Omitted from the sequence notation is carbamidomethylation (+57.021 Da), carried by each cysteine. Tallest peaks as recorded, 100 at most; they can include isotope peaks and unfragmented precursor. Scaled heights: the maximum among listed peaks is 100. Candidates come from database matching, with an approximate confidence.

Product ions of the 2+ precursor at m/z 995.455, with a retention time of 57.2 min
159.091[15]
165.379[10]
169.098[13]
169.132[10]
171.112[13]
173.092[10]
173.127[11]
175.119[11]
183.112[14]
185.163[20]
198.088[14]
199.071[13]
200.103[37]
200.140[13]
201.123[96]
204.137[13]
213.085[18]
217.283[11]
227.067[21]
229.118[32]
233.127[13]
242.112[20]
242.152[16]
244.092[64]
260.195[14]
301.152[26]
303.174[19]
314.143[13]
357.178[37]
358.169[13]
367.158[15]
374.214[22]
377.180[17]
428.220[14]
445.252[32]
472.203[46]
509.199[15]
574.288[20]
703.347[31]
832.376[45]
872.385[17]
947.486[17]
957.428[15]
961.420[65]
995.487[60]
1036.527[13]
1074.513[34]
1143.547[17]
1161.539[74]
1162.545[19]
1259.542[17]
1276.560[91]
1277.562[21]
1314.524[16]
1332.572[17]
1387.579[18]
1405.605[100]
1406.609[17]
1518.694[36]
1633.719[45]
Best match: DIQDLEDSLEEEEAARQ 0.90
Modified residues: none
Elemental formula: C80H128N22O37
Calculated monoisotopic mass: 1988.8811 Da
Intensity explained: 64%
Precursor neutral mass: 1988.895 Da
Cleavage: one end was not made by the enzyme
Stretches of unproven order: D1-I2, R16-Q17
Fragment assignments:
303.174	y2 +RQ
374.214	y3 +A
445.252	y4 +A
574.288	y5 +E
703.347	y6 +E
832.376	y7 +E
961.420	y8 +E
1074.513	y9 +L
1161.539	y10 +S
1276.560	y11 +D
1405.605	y12 +E
1518.694	y13 +L
1633.719	y14 +D
229.118	b2 +DI
357.178	b3 +Q
472.203	b4 +D
428.220	y4-17
1259.542	y11-17
1387.579	y12-18
872.385	y15-18^2
201.123	a2
242.152	IQ internal
244.092	QD internal
1162.545	y10 13C
1277.562	y11 13C
1406.609	y12 13C

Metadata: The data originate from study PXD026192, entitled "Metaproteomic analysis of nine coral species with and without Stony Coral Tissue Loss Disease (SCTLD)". Digested with trypsin. The measurements were made on Orbitrap Fusion Lumos.